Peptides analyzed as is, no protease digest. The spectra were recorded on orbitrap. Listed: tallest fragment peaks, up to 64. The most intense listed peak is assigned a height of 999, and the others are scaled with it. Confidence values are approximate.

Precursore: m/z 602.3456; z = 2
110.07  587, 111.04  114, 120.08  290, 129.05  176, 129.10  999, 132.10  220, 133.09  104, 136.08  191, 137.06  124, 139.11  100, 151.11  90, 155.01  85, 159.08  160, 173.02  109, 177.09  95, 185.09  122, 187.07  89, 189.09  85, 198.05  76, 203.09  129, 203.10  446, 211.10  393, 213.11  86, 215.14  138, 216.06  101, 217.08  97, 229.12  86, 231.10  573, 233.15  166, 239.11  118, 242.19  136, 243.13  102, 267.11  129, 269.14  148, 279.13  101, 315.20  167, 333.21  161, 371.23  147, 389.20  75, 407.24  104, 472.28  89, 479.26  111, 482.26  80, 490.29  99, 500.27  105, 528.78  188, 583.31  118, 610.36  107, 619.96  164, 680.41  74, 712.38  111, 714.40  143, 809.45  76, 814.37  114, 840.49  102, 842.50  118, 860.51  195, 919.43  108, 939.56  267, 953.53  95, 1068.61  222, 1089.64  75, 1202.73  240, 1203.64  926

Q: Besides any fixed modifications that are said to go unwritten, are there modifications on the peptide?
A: Nope.

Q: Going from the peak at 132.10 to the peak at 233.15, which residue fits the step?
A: The residue mass of threonine (T) is 101.05, which matches the gap of 101.05.

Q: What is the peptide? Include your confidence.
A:
1. TEIKELKETL - 0.99

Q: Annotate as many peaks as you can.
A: 132.10 -> y1 | 203.10 -> a2 | 215.14 -> y2-H2O | 231.10 -> b2 | 233.15 -> y2 | 371.23 -> internal-EIK | 472.28 -> b4 | 490.29 -> y4 | 500.27 -> internal-EIKE | 583.31 -> b5-H2O | 714.40 -> b6 | 842.50 -> b7 | 860.51 -> y7 | 953.53 -> b8-H2O
Likely co-fragmented peptide: HEVLVRPDQL, charge 2, m/z 603.34; its peaks: 267.11 -> b2 | 479.26 -> b4 | 840.49 -> y7 | 939.56 -> y8 | 1068.61 -> y9